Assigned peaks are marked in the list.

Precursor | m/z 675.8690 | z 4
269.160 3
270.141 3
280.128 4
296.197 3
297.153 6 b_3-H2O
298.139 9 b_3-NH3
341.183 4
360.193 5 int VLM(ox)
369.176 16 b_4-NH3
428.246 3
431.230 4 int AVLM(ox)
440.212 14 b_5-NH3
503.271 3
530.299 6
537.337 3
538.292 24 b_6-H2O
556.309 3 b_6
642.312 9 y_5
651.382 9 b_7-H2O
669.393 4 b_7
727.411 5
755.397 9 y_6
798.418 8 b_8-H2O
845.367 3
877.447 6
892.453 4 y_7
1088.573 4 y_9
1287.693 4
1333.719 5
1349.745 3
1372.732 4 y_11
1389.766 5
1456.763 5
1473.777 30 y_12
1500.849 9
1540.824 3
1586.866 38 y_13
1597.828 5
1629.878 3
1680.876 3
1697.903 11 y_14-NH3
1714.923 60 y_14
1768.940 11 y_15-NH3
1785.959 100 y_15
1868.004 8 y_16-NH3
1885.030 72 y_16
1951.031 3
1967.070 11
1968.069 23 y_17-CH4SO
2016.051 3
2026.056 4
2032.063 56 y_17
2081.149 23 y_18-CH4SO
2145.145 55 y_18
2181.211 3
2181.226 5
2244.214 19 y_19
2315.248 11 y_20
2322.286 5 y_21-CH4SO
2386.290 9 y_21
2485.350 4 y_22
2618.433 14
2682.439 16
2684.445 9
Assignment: QSVAAVLM(ox)VAQLTQRPVHIC(cam)HVAR
Match probability: 99%
PTMs: oxidation on M8 and carbamidomethylation on C20
Elemental formula: C116H198N38O32S2
Error: -0.3 ppm
Backbone bonds with an ion: 16 of 23
Protein's organism: Mus musculus
Measured neutral mass: 2699.447 Da

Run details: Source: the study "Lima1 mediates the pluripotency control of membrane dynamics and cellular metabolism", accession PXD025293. In terms of species, the sample is from Mus musculus. Experimental condition: treatment: proximity-dependent biotinylation of Lima1 interactors; extract: anti-biotin antibody enrichment of biotinylated peptides. Cleavage enzyme: trypsin. Tandem mass spectra were obtained on timsTOF Pro. These are deconvoluted peaks, so an ion of higher charge, the precursor included, can appear at its 1+ m/z.